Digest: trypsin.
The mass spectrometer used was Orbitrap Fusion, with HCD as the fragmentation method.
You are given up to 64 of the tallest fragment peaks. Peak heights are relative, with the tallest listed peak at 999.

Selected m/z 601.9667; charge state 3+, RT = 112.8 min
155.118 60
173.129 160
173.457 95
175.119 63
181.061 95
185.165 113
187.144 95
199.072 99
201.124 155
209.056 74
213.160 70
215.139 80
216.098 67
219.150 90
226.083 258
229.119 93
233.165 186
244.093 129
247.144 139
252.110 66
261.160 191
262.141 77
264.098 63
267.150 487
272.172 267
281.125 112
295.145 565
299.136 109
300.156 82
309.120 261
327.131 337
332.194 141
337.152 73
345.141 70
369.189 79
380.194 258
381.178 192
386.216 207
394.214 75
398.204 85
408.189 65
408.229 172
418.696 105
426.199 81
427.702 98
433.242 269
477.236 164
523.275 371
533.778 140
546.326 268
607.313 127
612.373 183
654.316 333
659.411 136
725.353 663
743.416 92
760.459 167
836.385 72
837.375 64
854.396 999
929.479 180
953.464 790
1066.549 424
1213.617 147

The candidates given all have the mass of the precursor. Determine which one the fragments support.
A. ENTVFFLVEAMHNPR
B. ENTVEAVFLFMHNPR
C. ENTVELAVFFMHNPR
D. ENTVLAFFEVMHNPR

A. In terms of matched b and y ions, the counts are 17 for A, 8 for B, 8 for C and 8 for D.

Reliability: 99%
Annotation:
internal TV-CO	173.129
y(1)	175.119
internal LV-CO	185.165
internal TV	201.124
internal LV	213.160
a(2)	216.098
internal VF-CO	219.150
b(2)-H2O	226.083
internal VE	229.119
internal FL-CO	233.165
b(2)	244.093
internal VF	247.144
internal HN	252.110
internal FL	261.160
y(4)^2+	262.141
internal FF-CO	267.150
y(2)	272.172
internal FF	295.145
internal VEA	300.156
b(3)-H2O	327.131
b(3)	345.141
y(3)-NH3	369.189
y(3)	386.216
internal VFF	394.214
internal FFL	408.229
y(7)-H2O^2+	418.696
b(4)-H2O	426.199
y(7)^2+	427.702
y(8)^2+	477.236
y(4)	523.275
y(9)^2+	533.778
y(10)^2+	607.313
y(5)	654.316
y(6)	725.353
y(7)-H2O	836.385
y(7)-NH3	837.375
y(7)	854.396
y(8)	953.464
y(9)	1066.549
y(10)	1213.617